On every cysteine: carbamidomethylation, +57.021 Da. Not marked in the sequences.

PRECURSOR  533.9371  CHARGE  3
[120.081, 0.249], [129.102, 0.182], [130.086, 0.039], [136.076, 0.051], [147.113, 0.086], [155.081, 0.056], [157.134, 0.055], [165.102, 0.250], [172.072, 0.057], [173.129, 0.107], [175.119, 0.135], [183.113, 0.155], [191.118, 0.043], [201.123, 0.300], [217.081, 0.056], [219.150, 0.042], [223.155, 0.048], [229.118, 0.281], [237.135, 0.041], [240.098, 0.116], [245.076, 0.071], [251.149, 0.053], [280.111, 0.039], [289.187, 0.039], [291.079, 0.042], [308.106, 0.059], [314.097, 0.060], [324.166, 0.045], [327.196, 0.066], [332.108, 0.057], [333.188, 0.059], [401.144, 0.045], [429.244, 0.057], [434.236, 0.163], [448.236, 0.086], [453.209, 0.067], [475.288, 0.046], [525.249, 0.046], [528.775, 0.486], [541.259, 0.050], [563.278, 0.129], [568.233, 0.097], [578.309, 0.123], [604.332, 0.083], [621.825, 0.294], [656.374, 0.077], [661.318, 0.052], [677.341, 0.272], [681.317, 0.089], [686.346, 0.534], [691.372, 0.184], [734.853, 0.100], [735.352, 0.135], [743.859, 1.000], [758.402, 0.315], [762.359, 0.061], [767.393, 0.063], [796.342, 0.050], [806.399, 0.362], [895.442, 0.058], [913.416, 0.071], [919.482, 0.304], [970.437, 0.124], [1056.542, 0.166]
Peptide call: LN(+0.98)ESVHIDKETASR
How sure: almost certain, 99%
Next best: none found
Modified residues: deamidation on N2 | Elemental formula: C66H110N20O26 | Calculated mass: 1598.7900 Da | Mass error: -0.3 ppm | Matched intensity: 65% | Source protein: Lysosome membrane protein 2 (SCARB2, Q14108) | Location: 411-424 | Organism: Homo sapiens | Neutral mass: 1598.789 Da | Order not shown by the fragments: A12-S13
Peak assignments: 175.119 [y1], 333.188 [y3], 434.236 [y4], 563.278 [y5], 691.372 [y6], 806.399 [y7], 919.482 [y8], 1056.542 [y9], 528.775 [y9²⁺], 578.309 [y10²⁺], 621.825 [y11²⁺], 686.346 [y12²⁺], 743.859 [y13²⁺], 229.118 [b2], 681.317 [b6], 677.341 [y12-H2O²⁺], 734.853 [y13-H2O²⁺], 735.352 [y13-NH3²⁺], 661.318 [b12-NH3²⁺], 201.123 [a2], 217.081 [ES internal], 223.155 [HI-CO internal], 237.135 [VH internal], 245.076 [N(+0.98)E internal], 251.149 [HI internal], 314.097 [N(+0.98)ES-H2O internal], 324.166 [SVH internal], 332.108 [N(+0.98)ES internal], 453.209 [ESVH internal]

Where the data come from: The biological source of the sample is Homo sapiens. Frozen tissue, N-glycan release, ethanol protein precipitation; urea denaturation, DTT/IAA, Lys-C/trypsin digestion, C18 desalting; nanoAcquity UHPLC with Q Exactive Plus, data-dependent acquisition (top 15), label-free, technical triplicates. Recorded for this sample: material: lung tissue; clinical group: lung adenocarcinoma tumor; method: nanoLC-MS/MS, Q Exactive Plus, data-dependent, label-free. Fragmentation was carried out by HCD.